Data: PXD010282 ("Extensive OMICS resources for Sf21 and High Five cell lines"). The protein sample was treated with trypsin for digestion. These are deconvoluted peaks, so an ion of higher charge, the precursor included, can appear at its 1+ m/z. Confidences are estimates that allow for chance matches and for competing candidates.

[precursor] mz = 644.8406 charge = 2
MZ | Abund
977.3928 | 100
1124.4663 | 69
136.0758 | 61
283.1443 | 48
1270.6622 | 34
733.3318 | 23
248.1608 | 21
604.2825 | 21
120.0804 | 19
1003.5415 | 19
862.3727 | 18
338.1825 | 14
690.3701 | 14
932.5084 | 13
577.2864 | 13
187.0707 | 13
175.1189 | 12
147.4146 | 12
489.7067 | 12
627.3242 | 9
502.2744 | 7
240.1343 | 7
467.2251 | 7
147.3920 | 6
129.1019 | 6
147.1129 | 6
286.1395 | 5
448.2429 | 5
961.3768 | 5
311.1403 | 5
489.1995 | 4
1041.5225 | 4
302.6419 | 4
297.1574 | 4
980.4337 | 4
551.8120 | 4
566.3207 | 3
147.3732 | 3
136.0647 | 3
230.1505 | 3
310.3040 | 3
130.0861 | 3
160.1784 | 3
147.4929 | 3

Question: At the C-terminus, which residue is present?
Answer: Lysine, K.

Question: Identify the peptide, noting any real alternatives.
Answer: EGVANKIEAETK (0.99)

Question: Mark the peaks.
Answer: y1 147.1129; y2 248.1608; y4 448.2429; y5 577.2864; y6 690.3701; y8 932.5084; y9 1003.5415; y9++ 502.2744; y10++ 551.8120; b2 187.0707; b3 286.1395; b10 1041.5225; y1-H2O 129.1019; y1-NH3 130.0861; y2-H2O 230.1505